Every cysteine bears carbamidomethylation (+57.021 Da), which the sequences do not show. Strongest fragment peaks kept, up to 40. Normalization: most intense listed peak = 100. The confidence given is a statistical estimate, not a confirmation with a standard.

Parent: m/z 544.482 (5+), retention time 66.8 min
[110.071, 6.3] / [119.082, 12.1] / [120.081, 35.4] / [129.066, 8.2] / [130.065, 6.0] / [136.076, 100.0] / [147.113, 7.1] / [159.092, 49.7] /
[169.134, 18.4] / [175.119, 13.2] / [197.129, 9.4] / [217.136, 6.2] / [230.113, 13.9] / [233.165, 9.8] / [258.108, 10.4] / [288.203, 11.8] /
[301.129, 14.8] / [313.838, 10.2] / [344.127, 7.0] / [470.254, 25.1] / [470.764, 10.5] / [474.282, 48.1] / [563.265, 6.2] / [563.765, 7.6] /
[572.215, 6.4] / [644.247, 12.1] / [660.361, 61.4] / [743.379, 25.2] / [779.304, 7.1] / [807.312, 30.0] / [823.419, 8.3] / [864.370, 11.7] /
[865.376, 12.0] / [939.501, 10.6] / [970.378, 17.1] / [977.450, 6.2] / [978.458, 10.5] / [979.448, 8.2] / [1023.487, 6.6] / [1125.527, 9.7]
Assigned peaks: 120.081 -> imm. F, 743.379 -> y7+, 230.113 -> a3+, 175.119 -> y1+, 288.203 -> y2+, 939.501 -> y9+, 258.108 -> b3+, 313.838 -> y9+++, 129.066 -> b2+, 110.071 -> imm. H
Best candidate: GAEIVADTFRDFAVSTVPVSGSSHLR, 0.90
Bonds covered: 6 of 25; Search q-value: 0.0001; Order not fixed by the main ion series: G1-A2, I4-V17, P18-V19, S20-H24
Likely interfering peptide: YHPMDYYWWLR (3+), giving 301.129 -> b2+, 474.282 -> y3+, 644.247 -> b5+, 660.361 -> y4+, 807.312 -> b6+, 823.419 -> y5+, 970.378 -> b7+

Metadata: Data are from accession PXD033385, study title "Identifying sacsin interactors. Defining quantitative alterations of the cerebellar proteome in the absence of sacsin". The study's record names Homo sapiens and Mus musculus. Conditions of this sample: strain: C57BL/6; material: cerebellum; genotype: wild type; extract: whole tissue lysate (8 M urea); method: Orbitrap Exploris 480. The digest was prepared with trypsin. Precursor fragmentation: HCD.